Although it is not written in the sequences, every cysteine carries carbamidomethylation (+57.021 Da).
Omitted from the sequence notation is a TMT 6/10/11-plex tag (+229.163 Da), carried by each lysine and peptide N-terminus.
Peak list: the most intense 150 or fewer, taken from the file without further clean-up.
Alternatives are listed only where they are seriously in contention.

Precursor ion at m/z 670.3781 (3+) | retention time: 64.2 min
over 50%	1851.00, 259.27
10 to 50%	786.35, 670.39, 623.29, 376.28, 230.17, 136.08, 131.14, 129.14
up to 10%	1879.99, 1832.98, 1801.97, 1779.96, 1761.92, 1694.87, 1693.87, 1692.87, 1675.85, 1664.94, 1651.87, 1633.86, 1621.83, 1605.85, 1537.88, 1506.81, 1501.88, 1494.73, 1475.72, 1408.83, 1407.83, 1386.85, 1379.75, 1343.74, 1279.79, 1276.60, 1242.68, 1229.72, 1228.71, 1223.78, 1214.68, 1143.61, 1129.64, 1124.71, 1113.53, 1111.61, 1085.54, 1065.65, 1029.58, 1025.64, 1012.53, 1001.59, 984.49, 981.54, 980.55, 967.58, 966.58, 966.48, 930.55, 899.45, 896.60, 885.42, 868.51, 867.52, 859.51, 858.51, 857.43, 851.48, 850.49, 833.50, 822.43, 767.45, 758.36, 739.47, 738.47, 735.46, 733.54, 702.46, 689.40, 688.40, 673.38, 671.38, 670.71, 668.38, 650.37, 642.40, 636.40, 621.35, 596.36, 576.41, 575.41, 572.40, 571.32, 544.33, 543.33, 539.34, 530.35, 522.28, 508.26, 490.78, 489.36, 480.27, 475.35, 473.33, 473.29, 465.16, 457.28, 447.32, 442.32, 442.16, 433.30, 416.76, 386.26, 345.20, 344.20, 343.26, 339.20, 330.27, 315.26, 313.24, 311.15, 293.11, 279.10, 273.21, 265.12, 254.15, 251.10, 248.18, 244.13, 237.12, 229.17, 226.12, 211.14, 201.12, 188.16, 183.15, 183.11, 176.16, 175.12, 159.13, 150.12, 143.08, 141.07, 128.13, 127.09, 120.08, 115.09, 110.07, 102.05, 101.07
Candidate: DYDYVVEYKK (prob. 99%)
Modified residues: only the fixed ones | Chemical formula: C86[13C]12H148N15[15N]3O26 | Precursor mass error: -0.1 ppm | Intensity explained: 38% | Bonds covered: 9 of 9 | Protein: Spore coat protein C (cotC, P07790) | Protein positions: 52-61 | Species: Bacillus subtilis | Residues whose order the peaks leave open: none
Peak identities:
- Imm-E, 102.05
- reporter, 128.13
- reporter, 129.14
- reporter, 131.14
- Imm-Y, 136.08
- cleaved tag, 230.17
- b1, 345.20
- y1, 376.28
- YDY internal, 442.16
- a2, 480.27
- b2, 508.26
- b3, 623.29
- EYK internal, 650.37
- y2, 733.54
- a4, 758.36
- b4, 786.35
- a5, 857.43
- b5, 885.42
- y3, 896.60
- b6-H2O, 966.48
- b6, 984.49
- y4, 1025.64
- a7, 1085.54
- b7, 1113.53
- y5, 1124.71
- y6, 1223.78
- b8, 1276.60
- y7, 1386.85
- y8, 1501.88
- b9, 1633.86
- y9, 1664.94

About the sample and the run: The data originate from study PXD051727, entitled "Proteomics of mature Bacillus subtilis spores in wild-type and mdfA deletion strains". The sample was prepared from Bacillus subtilis PY79. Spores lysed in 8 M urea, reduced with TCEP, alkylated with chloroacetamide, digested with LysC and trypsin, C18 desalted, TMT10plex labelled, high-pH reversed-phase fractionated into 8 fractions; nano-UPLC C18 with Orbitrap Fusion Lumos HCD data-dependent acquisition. Conditions of this sample: strain: PY79; material: mature spores; extract: high pH reversed-phase peptide fraction; fraction: 3. Protease used: trypsin.